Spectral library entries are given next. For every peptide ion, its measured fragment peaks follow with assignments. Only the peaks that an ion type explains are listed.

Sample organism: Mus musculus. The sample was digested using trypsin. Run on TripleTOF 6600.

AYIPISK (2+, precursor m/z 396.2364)
130.087[2] "y1-NH3" / 136.076[22] "imm Y" / 207.113[48] "a2" /
216.135[2] "y2-H2O" / 234.143[26] "y2" / 235.108[45] "b2" /
279.193[3] "y5++" / 298.177[3] "internal PIS" / 320.195[4] "a3" /
347.226[6] "y3" / 348.190[15] "b3" / 426.273[2] "y4-H2O" /
444.281[90] "y4" / 539.358[9] "y5-H2O" / 557.363[100] "y5" /
720.430[18] "y6"
Posterior probability: 99%